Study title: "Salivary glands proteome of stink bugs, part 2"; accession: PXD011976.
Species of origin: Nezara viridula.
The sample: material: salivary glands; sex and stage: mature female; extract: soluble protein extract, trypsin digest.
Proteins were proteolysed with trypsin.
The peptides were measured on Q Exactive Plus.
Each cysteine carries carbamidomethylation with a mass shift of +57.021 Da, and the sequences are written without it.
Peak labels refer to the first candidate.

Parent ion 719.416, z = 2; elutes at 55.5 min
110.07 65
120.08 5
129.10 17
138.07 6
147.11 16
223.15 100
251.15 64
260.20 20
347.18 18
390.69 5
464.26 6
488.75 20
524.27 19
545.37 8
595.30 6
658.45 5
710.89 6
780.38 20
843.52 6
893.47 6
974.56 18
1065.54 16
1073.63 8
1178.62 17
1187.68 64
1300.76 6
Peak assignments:
| m/z | ion |
|---|---|
| 110.07 | immonium H |
| 129.10 | y1-H2O |
| 147.11 | y1 |
| 223.15 | a2 |
| 251.15 | b2 |
| 260.20 | y2 |
| 347.18 | b3-H2O |
| 390.69 | b7 2+ |
| 464.26 | b4 |
| 488.75 | b9-H2O 2+ |
| 524.27 | b10-H2O 2+ |
| 545.37 | y5 |
| 595.30 | b5 |
| 658.45 | y6 |
| 710.89 | prec-NH3 2+ |
| 780.38 | b7 |
| 843.52 | y8 |
| 893.47 | b8 |
| 974.56 | y9 |
| 1065.54 | b10 |
| 1073.63 | y10 |
| 1178.62 | b11 |
| 1187.68 | y11 |
| 1300.76 | y12 |
Best hit: HINVMNAITALLK (very strong)
Modifications: none; Organism: Nezara viridula